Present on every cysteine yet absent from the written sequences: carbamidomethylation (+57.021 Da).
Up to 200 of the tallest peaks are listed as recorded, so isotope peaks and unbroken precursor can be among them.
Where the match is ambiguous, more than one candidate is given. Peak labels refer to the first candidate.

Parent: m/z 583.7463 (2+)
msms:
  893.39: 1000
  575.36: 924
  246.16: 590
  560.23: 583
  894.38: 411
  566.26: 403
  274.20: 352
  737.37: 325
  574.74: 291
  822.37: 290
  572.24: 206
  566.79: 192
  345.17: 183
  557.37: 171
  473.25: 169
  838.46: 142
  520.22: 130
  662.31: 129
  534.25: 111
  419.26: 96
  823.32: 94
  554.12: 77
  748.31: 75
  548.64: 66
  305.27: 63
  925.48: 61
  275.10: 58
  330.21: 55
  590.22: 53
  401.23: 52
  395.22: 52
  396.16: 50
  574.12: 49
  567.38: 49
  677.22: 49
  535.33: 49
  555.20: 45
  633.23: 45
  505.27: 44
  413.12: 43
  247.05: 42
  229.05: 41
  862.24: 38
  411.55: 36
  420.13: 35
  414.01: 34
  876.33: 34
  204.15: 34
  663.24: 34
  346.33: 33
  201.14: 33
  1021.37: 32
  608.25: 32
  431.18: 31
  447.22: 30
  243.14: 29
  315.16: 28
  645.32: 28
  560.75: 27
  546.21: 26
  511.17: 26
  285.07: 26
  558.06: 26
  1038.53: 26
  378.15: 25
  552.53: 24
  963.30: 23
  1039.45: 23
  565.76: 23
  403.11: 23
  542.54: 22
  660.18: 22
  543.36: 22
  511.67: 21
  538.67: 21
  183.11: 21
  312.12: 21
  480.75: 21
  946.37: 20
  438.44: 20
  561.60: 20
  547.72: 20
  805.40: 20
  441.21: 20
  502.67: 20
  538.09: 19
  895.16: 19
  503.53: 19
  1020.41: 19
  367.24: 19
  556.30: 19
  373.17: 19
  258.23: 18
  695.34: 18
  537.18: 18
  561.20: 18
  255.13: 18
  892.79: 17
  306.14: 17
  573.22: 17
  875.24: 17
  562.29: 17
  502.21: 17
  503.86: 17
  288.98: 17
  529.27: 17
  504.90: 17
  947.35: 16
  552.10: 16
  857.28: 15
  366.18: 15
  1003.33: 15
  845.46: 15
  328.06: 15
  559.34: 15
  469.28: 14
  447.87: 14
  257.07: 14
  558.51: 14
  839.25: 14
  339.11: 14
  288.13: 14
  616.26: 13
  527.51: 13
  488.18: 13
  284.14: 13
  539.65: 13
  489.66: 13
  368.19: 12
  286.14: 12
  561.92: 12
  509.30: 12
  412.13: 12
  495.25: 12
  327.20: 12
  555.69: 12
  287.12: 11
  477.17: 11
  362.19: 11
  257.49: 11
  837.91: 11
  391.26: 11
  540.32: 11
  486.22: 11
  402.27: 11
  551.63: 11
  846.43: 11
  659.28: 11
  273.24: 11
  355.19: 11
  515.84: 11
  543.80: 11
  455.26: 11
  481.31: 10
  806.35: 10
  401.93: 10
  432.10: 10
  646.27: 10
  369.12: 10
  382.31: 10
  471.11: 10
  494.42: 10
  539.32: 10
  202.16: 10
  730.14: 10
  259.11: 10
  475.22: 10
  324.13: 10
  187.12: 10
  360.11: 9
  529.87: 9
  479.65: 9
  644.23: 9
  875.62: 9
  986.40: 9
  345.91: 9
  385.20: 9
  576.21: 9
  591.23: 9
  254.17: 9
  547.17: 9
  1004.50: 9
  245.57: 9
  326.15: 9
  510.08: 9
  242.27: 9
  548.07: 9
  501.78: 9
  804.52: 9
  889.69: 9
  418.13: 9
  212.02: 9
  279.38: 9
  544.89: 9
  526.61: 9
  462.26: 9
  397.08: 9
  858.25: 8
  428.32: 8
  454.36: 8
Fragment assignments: 204.15 is y2, 246.16 is a2, 274.20 is b2, 305.27 is y3, 345.17 is b3, 401.23 is y4-H2O, 419.26 is y4, 420.13 is y4 M+1, 505.27 is b4, 534.25 is y5, 535.33 is y5 M+1, 574.74 is prec-H2O++, 633.23 is b5, 645.32 is y6-NH3, 646.27 is y6-NH3 M+1, 662.31 is y6, 663.24 is y6 M+1, 748.31 is b6, 822.37 is y7, 823.32 is y7 M+1, 893.39 is y8, 894.38 is y8 M+1, 946.37 is b8-NH3, 963.30 is b8
Suggested sequence: CIACQDNTGK
Conf.: high, 99%
Modified residues: only the fixed ones
Chemical formula: C44H75N15O18S2
Calculated mass: 1165.4856 Da
Precursor mass error: -6.5 ppm
Explained intensity: 39%
Bonds covered: 7 of 9
Protein's organism: Prymnesium parvum
Residues whose order the peaks leave open: C1-I2, G9-K10

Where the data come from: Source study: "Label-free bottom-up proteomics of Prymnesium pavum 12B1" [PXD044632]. Species: Prymnesium parvum. Digested with trypsin. Instrument: Orbitrap Fusion (fragmentation by CID). Fragment tolerance: 0.5 m/z.